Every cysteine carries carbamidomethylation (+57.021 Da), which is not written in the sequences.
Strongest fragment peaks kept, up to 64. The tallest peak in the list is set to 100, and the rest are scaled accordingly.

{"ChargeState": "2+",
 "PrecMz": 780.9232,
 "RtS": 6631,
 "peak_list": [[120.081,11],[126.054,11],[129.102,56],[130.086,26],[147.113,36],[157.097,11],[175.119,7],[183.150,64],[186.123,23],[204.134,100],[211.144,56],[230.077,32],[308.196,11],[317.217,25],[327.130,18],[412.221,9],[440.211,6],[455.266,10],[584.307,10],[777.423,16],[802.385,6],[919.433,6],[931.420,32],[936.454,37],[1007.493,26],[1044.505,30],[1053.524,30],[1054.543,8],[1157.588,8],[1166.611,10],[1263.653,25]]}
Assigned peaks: y1 +K (147.113), y2 +G (204.134), y3 +L (317.217), y7 (777.423), y9 +FE (1053.524), y10 +L (1166.611), y11 +P (1263.653), y1-H2O (129.102), y1-NH3 (130.086), y2-H2O (186.123), internal-PPL (308.196), internal-PPLF (455.266), internal-PPLFE (584.307), imm F (120.081)
Top hit: ISPPLFESMELLGK
Confidence: near certain, 99%
Modified residues: none
Molecular formula: C72H117N15O21S
Calculated monoisotopic mass: 1559.8269 Da
Mass error: +3.2 ppm
Order not shown by the fragments: I1-P3, F6-E7, S8-L11

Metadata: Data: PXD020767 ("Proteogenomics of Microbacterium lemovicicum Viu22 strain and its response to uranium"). This one is from Microbacterium sp. LEw-1055. Recorded for this sample: strain: Viu22. Enzyme: trypsin. The mass spectrometer was Q Exactive HF.